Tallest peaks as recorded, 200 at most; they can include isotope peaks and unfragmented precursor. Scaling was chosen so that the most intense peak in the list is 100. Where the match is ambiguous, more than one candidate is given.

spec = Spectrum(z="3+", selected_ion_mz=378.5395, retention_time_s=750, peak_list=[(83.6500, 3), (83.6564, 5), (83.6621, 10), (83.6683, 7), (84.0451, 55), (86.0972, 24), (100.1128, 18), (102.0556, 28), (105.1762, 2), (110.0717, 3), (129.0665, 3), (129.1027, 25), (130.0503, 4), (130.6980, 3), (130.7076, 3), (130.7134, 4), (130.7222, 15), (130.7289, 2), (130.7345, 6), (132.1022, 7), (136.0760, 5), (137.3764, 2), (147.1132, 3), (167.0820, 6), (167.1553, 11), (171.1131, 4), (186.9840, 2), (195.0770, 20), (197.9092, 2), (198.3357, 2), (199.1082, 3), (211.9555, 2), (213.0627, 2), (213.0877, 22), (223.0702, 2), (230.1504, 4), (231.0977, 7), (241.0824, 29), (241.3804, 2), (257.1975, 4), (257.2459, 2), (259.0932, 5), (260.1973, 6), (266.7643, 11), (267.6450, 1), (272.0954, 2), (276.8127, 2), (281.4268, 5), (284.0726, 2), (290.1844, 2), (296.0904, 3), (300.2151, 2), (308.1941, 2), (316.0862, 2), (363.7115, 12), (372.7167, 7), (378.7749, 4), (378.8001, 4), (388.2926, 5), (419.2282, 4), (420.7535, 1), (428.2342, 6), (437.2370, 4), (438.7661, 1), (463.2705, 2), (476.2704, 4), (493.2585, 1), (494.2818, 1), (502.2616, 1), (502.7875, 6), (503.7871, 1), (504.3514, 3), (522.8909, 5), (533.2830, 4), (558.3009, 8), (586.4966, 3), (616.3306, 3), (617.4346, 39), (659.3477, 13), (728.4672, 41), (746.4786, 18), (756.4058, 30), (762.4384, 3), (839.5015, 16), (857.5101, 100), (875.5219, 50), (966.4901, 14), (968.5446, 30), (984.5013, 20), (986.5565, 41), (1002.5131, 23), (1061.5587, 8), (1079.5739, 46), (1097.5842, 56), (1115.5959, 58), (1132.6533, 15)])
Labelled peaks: 132.10: y1 | 260.20: y2 | 388.29: y3 | 617.43: y5 | 746.48: y6 | 875.52: y7 | 502.79: y8 2+ | 259.09: b2 | 1002.51: b8 | 300.22: y5-H2O 2+ | 728.47: y6-H2O | 857.51: y7-H2O | 986.56: y8-H2O | 241.08: b2-H2O | 984.50: b8-H2O | 102.06: a1 | 231.10: a2 | 230.15: internal-TK | 257.20: internal-KK | 84.05: E-H2O immonium | 86.10: L/I immonium
Putative peptide: EEEETKKKL
How sure: confident, 99%
Modified residues: none | Calculated monoisotopic mass: 1132.5976 Da | Error: -0.8 ppm | Bond coverage: 7 of 8 | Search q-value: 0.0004 | Measured neutral mass: 1132.597 Da

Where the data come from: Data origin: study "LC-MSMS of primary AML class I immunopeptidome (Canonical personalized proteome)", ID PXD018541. The sample was sourced from Homo sapiens. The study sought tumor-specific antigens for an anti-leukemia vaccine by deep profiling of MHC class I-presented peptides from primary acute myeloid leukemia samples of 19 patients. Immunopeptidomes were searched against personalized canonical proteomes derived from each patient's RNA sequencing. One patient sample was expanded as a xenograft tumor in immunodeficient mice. No digest: the peptides were measured without adding a protease. Instrument | Q Exactive HF.